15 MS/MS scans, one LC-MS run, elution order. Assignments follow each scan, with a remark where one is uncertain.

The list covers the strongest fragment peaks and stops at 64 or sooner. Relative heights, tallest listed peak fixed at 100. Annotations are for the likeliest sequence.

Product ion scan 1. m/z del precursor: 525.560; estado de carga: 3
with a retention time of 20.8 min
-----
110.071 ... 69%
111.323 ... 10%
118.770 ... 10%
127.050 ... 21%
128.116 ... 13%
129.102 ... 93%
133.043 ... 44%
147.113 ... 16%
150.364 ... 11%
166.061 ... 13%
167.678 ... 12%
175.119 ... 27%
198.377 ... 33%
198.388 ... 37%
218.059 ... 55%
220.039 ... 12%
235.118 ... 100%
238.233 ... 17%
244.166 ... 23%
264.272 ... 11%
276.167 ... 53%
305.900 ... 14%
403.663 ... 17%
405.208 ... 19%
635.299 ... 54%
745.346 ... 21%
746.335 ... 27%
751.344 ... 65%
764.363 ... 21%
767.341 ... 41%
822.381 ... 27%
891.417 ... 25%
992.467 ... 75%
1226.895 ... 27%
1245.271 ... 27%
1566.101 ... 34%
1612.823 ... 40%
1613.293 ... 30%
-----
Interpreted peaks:
H immonium: 110.071
a1: 133.043
y1: 175.119
b2: 218.059
y2: 276.167
y3: 405.208
y5: 635.299
y6-H2O: 745.346
y6-NH3: 746.335
y7: 891.417
y8: 992.467
Sequence: C[Carbamidomethyl]GMPHTQQTEETR
Chance of being right: 99%
Modifications: carbamidomethylation on C1
Calculated mass: 1573.6613 Da
Backbone bonds with an ion: 7 of 12

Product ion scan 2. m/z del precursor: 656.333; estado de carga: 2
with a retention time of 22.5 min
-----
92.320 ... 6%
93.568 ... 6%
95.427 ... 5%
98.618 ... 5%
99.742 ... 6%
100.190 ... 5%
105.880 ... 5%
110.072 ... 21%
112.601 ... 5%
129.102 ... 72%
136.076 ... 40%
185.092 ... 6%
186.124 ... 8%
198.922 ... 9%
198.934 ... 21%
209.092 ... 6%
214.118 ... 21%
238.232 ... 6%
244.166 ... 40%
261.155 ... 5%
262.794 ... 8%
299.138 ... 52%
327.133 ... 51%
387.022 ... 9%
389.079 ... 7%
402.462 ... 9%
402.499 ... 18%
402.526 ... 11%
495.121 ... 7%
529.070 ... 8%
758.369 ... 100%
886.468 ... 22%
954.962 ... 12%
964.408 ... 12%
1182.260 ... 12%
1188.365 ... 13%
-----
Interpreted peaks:
y1-H2O: 129.102
Y immonium: 136.076
int. PS: 185.092
y2: 244.166
a2: 299.138
b2: 327.133
y7: 758.369
y8: 886.468
Sequence: YYVKPSDSQPK
Chance of being right: 90%
Modifications: none
Calculated mass: 1310.6507 Da
Backbone bonds with an ion: 4 of 10
From protein: Putative centaurin alpha (A0A3Q0KKI3)

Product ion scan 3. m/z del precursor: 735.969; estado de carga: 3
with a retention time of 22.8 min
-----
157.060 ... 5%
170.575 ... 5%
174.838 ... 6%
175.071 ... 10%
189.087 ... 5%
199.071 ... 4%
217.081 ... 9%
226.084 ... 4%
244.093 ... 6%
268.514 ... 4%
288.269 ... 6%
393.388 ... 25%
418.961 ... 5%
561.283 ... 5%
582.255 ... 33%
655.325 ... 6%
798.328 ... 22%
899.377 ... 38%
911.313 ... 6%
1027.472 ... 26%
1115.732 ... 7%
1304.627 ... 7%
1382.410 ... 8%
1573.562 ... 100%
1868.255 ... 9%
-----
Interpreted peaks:
b2-H2O: 157.060
b2: 175.071
b3-H2O: 244.093
y5: 582.255
y7: 798.328
y8: 899.377
y9: 1027.472
Sequence: SSSEDNDSELDKTTDSSC[Carbamidomethyl]TK
Chance of being right: 90%
Modifications: carbamidomethylation on C18
Calculated mass: 2204.8863 Da
Backbone bonds with an ion: 5 of 19
From protein: protein-serine/threonine phosphatase (A0A3Q0KSI8)

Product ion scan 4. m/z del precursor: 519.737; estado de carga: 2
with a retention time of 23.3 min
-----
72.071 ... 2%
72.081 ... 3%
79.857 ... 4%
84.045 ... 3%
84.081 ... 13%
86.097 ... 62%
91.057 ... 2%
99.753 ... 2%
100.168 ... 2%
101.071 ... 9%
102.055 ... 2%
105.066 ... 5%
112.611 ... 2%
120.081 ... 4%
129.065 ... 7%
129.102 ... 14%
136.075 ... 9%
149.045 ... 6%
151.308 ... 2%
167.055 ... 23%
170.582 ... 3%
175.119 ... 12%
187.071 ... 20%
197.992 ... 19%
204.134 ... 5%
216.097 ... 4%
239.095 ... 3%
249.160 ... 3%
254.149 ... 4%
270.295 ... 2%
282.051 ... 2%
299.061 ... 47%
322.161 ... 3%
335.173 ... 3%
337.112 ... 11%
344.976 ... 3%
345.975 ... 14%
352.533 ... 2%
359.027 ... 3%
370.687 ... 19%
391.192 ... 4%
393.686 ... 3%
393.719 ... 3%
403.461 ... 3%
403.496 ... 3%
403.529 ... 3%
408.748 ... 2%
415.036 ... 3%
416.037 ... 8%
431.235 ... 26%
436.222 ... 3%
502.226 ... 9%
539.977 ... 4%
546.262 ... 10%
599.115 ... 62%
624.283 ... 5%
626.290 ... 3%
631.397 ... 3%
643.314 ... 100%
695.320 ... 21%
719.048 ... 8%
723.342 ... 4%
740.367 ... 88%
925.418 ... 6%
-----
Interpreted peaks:
Q-NH3 immonium: 84.045
K-NH3 immonium: 84.081
a2: 101.071
b2: 129.065
y1-H2O: 129.102
y2: 204.134
b3: 216.097
y3: 335.173
y4: 436.222
y6: 624.283
y7: 695.320
Sequence: GASQAGMTMGK
Chance of being right: 90%
Modifications: none
Calculated mass: 1037.4634 Da
Backbone bonds with an ion: 7 of 10
Further peaks fit a co-eluting peptide: EGIPPDQQR (2+, m/z 520.26): y1 175.119, b2 187.071, y3 431.235, y4 546.262, y5 643.314, y6 740.367

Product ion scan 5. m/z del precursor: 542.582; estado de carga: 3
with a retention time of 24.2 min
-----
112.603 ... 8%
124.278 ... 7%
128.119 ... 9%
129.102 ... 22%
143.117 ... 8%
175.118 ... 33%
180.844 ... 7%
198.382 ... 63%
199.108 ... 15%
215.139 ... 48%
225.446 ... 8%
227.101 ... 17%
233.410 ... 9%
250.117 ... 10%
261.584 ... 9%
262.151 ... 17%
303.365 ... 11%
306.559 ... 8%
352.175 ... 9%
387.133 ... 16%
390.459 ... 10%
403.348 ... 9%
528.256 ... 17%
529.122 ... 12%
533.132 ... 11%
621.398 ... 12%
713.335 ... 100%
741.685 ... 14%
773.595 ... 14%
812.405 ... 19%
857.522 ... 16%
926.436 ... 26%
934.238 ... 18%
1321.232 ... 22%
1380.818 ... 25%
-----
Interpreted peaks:
y1: 175.118
a2: 215.139
y2: 262.151
int. PEC[Carbamidomethyl]: 387.133
y4: 528.256
y6: 713.335
y7: 812.405
y8: 926.436
Sequence: IEPEC[Carbamidomethyl]ANVGQHESR
Chance of being right: 90%
Modifications: carbamidomethylation on C5
Calculated mass: 1624.7264 Da
Backbone bonds with an ion: 6 of 13
From protein: Putative kunitz-type protease inhibitor (A0A3Q0KUE0)

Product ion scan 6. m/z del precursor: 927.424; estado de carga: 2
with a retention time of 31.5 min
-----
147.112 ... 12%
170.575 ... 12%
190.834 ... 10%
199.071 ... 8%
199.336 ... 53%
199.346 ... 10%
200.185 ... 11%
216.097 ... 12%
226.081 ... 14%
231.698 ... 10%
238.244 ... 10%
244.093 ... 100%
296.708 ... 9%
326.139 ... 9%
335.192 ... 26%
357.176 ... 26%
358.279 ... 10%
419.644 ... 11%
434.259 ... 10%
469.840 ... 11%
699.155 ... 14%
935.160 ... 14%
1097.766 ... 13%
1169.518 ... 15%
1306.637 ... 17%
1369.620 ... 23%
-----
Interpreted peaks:
y1: 147.112
a2: 216.097
b2-H2O: 226.081
b2: 244.093
y3: 335.192
b3: 357.176
y4: 434.259
y12: 1369.620
Sequence: NEIQAEQTEM[Oxidation]TEVSTK
Chance of being right: 90%
Modifications: oxidation on M10
Calculated mass: 1852.8360 Da
Backbone bonds with an ion: 6 of 15

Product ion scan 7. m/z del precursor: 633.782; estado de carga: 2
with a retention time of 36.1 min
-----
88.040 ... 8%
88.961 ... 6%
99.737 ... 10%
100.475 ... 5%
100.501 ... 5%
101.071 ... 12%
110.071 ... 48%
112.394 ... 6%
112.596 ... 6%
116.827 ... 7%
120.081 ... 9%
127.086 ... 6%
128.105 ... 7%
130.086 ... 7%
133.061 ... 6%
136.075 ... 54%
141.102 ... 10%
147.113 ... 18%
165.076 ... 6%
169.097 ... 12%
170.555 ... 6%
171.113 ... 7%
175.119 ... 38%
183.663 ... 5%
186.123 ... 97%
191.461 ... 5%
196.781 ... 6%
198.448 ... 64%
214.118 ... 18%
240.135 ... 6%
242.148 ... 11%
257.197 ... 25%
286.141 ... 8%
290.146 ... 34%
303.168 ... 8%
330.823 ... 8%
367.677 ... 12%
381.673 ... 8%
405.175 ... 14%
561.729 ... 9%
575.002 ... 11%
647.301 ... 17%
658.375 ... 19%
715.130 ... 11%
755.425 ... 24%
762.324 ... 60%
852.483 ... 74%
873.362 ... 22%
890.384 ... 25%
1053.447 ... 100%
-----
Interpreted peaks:
D immonium: 88.040
Q immonium: 101.071
Y immonium: 136.075
y1: 175.119
a2: 186.123
b2: 214.118
y2: 290.146
y3: 405.175
y5: 647.301
y6: 762.324
y7-NH3: 873.362
y7: 890.384
y8: 1053.447
Sequence: NVYQDEIDDR
Chance of being right: 99%
Modifications: none
Calculated mass: 1265.5524 Da
Backbone bonds with an ion: 7 of 9
From protein: Spc7 domain-containing protein (A0A5K4FCC7)

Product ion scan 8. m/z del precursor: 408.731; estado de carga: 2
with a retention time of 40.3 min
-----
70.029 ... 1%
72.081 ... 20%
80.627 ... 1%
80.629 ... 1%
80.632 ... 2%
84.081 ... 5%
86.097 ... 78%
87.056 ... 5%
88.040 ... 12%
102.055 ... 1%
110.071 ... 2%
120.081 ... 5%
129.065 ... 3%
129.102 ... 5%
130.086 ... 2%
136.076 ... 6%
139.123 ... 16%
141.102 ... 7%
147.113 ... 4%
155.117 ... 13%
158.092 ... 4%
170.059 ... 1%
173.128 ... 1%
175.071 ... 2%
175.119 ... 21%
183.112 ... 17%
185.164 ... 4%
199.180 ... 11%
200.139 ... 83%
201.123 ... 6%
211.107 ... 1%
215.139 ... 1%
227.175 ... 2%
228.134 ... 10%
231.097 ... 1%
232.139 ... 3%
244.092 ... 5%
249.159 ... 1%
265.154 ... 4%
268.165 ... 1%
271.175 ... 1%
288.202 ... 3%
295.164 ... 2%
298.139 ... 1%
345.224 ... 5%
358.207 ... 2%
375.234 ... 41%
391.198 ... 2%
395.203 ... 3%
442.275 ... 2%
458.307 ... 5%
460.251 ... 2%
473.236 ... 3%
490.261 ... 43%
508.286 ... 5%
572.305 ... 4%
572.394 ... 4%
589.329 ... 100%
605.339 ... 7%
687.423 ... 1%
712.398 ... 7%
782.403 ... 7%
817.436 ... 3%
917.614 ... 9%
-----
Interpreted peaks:
V immonium: 72.081
L/I immonium: 86.097
a1: 87.056
D immonium: 88.040
y1-NH3: 158.092
int. SL-CO: 173.128
y1: 175.119
int. SL-H2O: 183.112
a2: 200.139
int. SL: 201.123
b2-NH3: 211.107
b2: 228.134
y2-NH3: 271.175
y2: 288.202
y5++: 295.164
y3-NH3: 358.207
y3: 375.234
y4-NH3: 473.236
y4: 490.261
y5-NH3: 572.305
y5: 589.329
Sequence: NIVDSLR
Chance of being right: 50%
Also possible: NLVDSLR [50%]
Leucine and isoleucine cannot be told apart here.

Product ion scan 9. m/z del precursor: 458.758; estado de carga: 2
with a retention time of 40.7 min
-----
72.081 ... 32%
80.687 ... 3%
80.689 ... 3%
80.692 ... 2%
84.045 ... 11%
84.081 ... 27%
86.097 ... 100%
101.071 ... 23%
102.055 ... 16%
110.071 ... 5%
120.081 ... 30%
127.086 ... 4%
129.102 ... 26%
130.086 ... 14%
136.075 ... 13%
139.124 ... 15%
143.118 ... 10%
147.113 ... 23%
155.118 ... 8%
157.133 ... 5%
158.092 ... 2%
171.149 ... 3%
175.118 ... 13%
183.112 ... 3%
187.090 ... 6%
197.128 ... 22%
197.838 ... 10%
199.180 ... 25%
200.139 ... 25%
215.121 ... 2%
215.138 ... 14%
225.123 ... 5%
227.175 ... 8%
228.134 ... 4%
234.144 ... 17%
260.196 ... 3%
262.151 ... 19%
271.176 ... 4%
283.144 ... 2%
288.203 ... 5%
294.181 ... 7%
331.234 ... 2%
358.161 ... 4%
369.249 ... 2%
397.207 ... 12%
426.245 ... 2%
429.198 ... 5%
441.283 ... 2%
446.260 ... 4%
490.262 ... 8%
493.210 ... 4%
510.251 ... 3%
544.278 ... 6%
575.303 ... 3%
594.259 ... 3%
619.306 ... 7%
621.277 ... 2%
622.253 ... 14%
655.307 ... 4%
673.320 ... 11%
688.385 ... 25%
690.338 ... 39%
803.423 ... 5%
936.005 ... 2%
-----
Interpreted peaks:
E-H2O immonium: 84.045
L/I immonium: 86.097
E immonium: 102.055
y1-NH3: 158.092
y1: 175.118
a2: 199.180
b2: 227.175
y2: 262.151
int. ELD: 358.161
int. AELD: 429.198
y4: 490.262
y5: 619.306
y6: 690.338
y7: 803.423
Sequence: LLAELDSR
Chance of being right: 99%
Modifications: none
Calculated mass: 915.5025 Da
Backbone bonds with an ion: 6 of 7

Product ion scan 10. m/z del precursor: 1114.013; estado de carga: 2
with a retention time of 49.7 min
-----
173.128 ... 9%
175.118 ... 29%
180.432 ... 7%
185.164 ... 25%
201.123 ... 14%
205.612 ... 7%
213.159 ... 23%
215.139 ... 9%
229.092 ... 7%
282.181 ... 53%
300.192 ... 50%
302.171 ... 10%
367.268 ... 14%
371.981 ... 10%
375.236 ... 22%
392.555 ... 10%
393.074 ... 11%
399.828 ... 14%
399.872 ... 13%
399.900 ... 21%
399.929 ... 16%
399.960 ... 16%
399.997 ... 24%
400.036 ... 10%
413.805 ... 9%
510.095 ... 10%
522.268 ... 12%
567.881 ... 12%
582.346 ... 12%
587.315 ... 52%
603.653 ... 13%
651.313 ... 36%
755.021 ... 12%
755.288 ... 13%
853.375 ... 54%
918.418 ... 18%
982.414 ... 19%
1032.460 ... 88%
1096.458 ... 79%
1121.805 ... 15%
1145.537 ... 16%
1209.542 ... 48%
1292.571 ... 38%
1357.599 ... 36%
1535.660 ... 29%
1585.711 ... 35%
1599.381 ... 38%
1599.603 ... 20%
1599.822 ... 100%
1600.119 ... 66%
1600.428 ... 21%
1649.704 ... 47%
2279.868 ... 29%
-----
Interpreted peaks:
y1: 175.118
a2: 185.164
b2: 213.159
b3-H2O: 282.181
b3: 300.192
int. SLT: 302.171
y3: 375.236
y4: 522.268
y5-CH4SO: 587.315
y5: 651.313
y7: 853.375
y8-CH4SO: 918.418
y8: 982.414
y9-CH4SO: 1032.460
y9: 1096.458
y10-CH4SO: 1145.537
y10: 1209.542
y11-CH4SO: 1292.571
y13-CH4SO: 1535.660
y14-CH4SO: 1649.704
Sequence: VLSLTNNEM[Oxidation]LNESDEM[Oxidation]SIR
Chance of being right: 99%
Modifications: oxidation on M9 and oxidation on M16
Calculated mass: 2226.0144 Da
Backbone bonds with an ion: 10 of 18

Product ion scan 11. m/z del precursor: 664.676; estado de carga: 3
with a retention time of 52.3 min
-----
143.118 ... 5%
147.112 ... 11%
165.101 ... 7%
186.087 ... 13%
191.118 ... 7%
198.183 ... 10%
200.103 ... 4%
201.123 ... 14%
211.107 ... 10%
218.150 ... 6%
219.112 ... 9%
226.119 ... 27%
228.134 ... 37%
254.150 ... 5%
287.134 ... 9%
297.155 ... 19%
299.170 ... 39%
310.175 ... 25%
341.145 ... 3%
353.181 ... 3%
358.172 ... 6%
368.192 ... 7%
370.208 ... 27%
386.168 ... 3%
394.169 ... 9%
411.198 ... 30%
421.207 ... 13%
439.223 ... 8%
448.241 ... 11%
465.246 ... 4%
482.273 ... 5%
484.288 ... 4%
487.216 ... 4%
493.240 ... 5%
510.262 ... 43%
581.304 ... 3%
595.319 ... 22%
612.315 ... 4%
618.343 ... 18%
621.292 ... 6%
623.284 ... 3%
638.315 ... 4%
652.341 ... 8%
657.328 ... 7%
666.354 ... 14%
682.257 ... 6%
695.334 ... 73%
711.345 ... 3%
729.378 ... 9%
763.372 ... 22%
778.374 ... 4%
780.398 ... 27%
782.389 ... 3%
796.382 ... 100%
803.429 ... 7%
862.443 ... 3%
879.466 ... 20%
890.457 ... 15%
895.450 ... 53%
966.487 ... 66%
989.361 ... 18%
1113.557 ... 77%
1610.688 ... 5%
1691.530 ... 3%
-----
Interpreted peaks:
y1: 147.112
int. AN: 186.087
int. FA-CO: 191.118
int. QA: 200.103
int. VT: 201.123
b2-NH3: 211.107
int. FA: 219.112
int. PQ: 226.119
b2: 228.134
int. TGQ: 287.134
int. APQ: 297.155
b3: 299.170
y2: 310.175
b4-NH3: 353.181
int. TGQA: 358.172
int. QAAP: 368.192
b4: 370.208
int. GQAE: 386.168
int. PQAN: 411.198
y3-H2O: 421.207
y3: 439.223
int. PQANV: 510.262
b6: 595.319
y5-NH3: 621.292
y5: 638.315
b7: 666.354
y6: 695.334
y7-H2O: 778.374
b8: 780.398
y7: 796.382
b9-NH3: 862.443
b9: 879.466
y8: 895.450
y9: 966.487
y10: 1113.557
Sequence: VQAAPQANVFAVTGQAEYK
Chance of being right: 99%
Modifications: none
Calculated mass: 1991.0112 Da
Backbone bonds with an ion: 15 of 18
From protein: Transcription factor BTF3 (G4VLL3)
Further peaks fit a co-eluting peptide: FC[Carbamidomethyl]GWHDADLSGQGITEAK (3+, m/z 664.63): y2 218.150, y4 448.241, y6 618.343, y8 803.429, y9 890.457, b8 989.361

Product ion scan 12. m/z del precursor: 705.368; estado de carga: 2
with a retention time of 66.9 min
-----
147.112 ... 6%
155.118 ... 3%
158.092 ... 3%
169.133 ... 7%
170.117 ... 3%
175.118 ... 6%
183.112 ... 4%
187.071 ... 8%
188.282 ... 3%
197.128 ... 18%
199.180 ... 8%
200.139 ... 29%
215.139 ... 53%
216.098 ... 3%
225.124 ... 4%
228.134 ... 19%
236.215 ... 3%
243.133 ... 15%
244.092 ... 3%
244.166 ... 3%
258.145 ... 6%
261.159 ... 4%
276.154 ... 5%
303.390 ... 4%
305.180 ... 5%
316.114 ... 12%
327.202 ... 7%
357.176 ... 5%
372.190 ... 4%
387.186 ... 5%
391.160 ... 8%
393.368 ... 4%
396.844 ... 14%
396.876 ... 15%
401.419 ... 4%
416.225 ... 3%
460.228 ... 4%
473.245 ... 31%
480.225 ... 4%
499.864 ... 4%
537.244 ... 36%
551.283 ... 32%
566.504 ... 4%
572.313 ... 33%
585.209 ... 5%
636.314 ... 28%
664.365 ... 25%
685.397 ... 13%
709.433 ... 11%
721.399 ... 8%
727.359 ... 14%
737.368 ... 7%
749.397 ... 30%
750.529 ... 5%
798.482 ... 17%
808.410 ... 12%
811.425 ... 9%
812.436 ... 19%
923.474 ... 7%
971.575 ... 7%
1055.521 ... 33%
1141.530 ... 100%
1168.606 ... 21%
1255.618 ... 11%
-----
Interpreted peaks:
y1: 147.112
a2: 215.139
b2-H2O: 225.124
b2: 243.133
y2-H2O: 258.145
y2: 276.154
y3-NH3: 387.186
y4: 551.283
y5: 664.365
y6: 811.425
Sequence: EILNEFIFQEK
Chance of being right: 99%
Modifications: none
Calculated mass: 1408.7238 Da
Backbone bonds with an ion: 6 of 10
From protein: Translocon-associated protein subunit beta (A0A3Q0KC79)
Further peaks fit a co-eluting peptide: DAEVKPSDIGEIILVGGM[Oxidation]TR (3+, m/z 706.04): y1 175.118, b2 187.071, b3 316.114, y4 480.225, y5 537.244, y6 636.314, b7 727.359, y7 749.397, b11 1141.530

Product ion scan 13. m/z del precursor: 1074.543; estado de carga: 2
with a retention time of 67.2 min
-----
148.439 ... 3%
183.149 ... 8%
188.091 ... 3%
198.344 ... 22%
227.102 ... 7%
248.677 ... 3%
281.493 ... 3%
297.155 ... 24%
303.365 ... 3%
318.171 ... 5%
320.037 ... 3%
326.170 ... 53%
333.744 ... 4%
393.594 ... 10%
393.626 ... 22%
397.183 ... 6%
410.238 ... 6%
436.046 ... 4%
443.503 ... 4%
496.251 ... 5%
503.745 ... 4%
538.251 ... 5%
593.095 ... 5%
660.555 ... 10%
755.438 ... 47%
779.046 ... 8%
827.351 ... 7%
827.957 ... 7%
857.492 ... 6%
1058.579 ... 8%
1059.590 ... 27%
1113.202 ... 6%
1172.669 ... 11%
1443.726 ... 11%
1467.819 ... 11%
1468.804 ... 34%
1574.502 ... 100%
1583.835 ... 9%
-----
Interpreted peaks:
y7: 755.438
y10: 1058.579
y14: 1467.819
Sequence: [Gln->pyro-Glu]-QDEPIDPAQITTTPNNAVLK
Chance of being right: 60%
Also possible: something unlisted [40%]

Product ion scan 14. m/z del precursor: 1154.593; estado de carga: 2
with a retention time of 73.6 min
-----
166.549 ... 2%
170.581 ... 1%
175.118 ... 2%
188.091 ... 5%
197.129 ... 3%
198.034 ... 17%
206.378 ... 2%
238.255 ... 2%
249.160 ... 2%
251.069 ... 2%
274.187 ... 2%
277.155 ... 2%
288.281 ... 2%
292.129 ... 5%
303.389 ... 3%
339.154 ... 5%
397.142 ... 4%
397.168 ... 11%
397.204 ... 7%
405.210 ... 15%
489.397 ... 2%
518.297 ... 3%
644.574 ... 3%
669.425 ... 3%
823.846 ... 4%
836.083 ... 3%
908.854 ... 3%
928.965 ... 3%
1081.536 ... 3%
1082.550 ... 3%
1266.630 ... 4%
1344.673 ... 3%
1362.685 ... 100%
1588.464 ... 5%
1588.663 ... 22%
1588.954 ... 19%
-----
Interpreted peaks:
y1: 175.118
a2: 249.160
b2: 277.155
int. YQ: 292.129
int. DPPS: 397.168
b3: 405.210
b4: 518.297
y9: 1081.536
y12-H2O: 1344.673
y12: 1362.685
Sequence: IYQLAELDPPSSSEIFLETR
Chance of being right: 90%
Modifications: none
Calculated mass: 2307.1634 Da
Backbone bonds with an ion: 6 of 19
From protein: Rab GTPase domain-containing protein (A0A3Q0KDD7)

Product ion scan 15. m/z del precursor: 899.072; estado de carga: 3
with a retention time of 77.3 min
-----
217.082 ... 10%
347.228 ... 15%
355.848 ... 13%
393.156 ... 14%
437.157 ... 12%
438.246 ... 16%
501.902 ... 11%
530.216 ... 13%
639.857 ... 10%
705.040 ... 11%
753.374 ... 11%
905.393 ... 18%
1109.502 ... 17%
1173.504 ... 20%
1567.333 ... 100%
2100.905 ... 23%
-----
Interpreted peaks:
b2: 217.082
y3: 347.228
y7: 753.374
y11: 1173.504
Sequence: ESISYLQSLDAWESDAM[Oxidation]AGYDTVK
Chance of being right: 60%
Also possible: something unlisted [40%]

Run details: Organism(s): Schistosoma mansoni. Protein digestion was performed with trypsin. These spectra were measured on Q Exactive HF.